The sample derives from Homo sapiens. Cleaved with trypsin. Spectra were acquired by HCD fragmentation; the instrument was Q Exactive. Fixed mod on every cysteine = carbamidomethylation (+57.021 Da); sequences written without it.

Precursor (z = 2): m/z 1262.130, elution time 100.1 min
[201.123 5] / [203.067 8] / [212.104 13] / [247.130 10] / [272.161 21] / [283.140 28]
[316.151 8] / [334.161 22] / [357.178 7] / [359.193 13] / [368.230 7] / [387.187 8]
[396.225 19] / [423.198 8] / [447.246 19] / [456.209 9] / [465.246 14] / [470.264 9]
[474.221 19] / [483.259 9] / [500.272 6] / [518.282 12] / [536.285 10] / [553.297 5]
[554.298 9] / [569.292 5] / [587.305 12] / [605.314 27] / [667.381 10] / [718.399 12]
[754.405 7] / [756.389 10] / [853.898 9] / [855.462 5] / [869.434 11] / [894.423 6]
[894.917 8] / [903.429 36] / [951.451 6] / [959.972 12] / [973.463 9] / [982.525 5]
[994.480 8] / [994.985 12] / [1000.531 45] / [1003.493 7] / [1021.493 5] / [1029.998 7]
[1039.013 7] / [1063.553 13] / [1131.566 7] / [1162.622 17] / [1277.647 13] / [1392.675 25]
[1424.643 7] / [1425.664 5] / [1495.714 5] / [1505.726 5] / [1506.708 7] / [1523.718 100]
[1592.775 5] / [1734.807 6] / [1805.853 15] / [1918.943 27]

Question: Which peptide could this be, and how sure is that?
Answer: VADALTNAVAHVDDMPNALSALSDL
How sure: high
Other contenders: none

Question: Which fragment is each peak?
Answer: 1523.718 b15, 1000.531 y10, 903.429 b18^2+, 283.140 int PNA, 605.314 y6, 1918.943 b19, 1392.675 b14, 334.161 y3, 272.161 int ALS, 396.225 int PNAL, 447.246 y4, 1162.622 b12, 1805.853 b18, 1277.647 b13, 212.104 int PN, 1063.553 b11, 359.193 int SALS, 959.972 b19^2+, 994.985 b20-H2O^2+ M+1, 518.282 y5, 587.305 y6-H2O, 718.399 y7, 756.389 b8, 247.130 y2, 470.264 b5, 483.259 int PNALS, 554.298 int PNALSA, 423.198 int AHVD, 994.480 b20-H2O^2+, 316.151 y3-H2O, 894.917 b18-NH3^2+, 387.187 int ALSD, 203.067 int SD, 357.178 b4, 1029.998 b21-H2O^2+, 1039.013 b21^2+, 1003.493 b20^2+, 1131.566 y11, 951.451 b19-NH3^2+, 1734.807 b17, 894.423 b18-H2O^2+, 500.272 y5-H2O, 1495.714 a15, 855.462 b9, 201.123 int LS, 982.525 y10-H2O, 553.297 b6-H2O

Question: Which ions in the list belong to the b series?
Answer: b4, b5, b8, b9, b11, b12, b13, b14, b15, b17, b18, b19, b20 and b21.

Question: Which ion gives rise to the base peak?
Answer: The ion at m/z 1523.718 is b15, corresponding to the first 15 residues (VADALTNAVAHVDDM), charge 1+.